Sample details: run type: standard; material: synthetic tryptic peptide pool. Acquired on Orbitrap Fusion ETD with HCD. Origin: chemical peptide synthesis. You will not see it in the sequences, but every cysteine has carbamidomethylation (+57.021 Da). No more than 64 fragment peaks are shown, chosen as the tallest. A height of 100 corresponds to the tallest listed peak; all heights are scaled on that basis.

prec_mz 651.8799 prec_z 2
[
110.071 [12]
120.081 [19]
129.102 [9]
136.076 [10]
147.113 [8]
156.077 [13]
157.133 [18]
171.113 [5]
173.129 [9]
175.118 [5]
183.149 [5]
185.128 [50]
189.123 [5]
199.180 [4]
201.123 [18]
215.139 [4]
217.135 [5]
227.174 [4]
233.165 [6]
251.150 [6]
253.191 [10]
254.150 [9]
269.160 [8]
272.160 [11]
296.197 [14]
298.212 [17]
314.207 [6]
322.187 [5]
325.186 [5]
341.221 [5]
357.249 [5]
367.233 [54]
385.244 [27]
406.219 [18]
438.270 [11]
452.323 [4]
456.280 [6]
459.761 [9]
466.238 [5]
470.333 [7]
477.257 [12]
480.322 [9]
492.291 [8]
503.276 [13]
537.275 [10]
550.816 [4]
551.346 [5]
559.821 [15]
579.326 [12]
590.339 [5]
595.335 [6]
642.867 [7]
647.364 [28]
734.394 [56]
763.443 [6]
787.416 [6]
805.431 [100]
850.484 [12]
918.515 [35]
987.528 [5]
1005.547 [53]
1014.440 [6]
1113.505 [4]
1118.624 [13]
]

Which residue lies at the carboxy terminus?
Residue: histidine (H).

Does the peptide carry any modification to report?
No, none to report.

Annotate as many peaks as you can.
* 156.077 = y1
* 269.160 = y2
* 406.219 = y3
* 477.257 = y4
* 590.339 = y5
* 647.364 = y6
* 734.394 = y7
* 805.431 = y8
* 918.515 = y9
* 459.761 = y9^2+
* 1005.547 = y10
* 503.276 = y10^2+
* 1118.624 = y11
* 559.821 = y11^2+
* 595.335 = y12^2+
* 185.128 = b2
* 298.212 = b3
* 385.244 = b4
* 251.150 = y2-H2O
* 787.416 = y8-H2O
* 987.528 = y10-H2O
* 550.816 = y11-H2O^2+
* 367.233 = b4-H2O
* 480.322 = b5-H2O
* 157.133 = a2
* 357.249 = a4
* 171.113 = int. GL
* 173.129 = int. LS-CO
* 201.123 = int. LS
* 254.150 = int. ALS-H2O
* 272.160 = int. ALS
* 296.197 = int. LSI-H2O
* 314.207 = int. LSI
* 322.187 = int. LAH
* 110.071 = H immonium

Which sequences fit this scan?
LALSIASGLAHLH
Confidence in the match: 0.99

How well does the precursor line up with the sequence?
Theoretical m/z = 651.8801, thus error = -0.2 ppm.

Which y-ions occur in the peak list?
y1, y2, y3, y4, y5, y6, y7, y8, y9, y10, y11 and y12.